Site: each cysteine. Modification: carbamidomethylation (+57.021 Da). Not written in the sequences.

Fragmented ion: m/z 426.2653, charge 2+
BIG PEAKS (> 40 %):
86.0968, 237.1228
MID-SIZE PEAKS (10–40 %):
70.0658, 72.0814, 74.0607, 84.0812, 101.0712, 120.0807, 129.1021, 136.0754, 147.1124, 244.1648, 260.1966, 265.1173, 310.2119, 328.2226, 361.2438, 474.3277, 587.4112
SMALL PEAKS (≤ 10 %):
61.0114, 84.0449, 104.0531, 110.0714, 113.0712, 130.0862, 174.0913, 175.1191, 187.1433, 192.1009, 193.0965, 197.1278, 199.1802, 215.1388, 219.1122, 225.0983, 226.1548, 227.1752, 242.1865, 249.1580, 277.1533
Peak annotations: 147.1124: y1 | 260.1966: y2 | 361.2438: y3 | 474.3277: y4 | 587.4112: y5 | 265.1173: b2 | 129.1021: y1-H2O | 130.0862: y1-NH3 | 242.1865: y2-H2O | 74.0607: a1 | 237.1228: a2 | 187.1433: LT-CO internal | 197.1278: LT-H2O internal | 199.1802: LL-CO internal | 215.1388: LT internal | 227.1752: LL internal | 249.1580: YL-CO internal | 277.1533: YL internal | 310.2119: LLT-H2O internal | 328.2226: LLT internal | 84.0812: K-NH3 immonium | 86.0968: L/I immonium | 136.0754: Y immonium
Proposed sequence: TYLLTLK 99%
Theoretical neutral mass: 850.5164 Da
Explained intensity: 73%
Backbone bonds with an ion: 5 of 6
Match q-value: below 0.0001

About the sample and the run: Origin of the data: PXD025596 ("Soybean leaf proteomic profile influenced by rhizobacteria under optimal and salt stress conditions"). Sampled organism(s): Glycine max. Sample details: material: leaf; setting: growth chamber, vermiculite; time: 28 days after planting. Digestion protease: trypsin. The mass spectrometer used for acquisition was Q Exactive HF.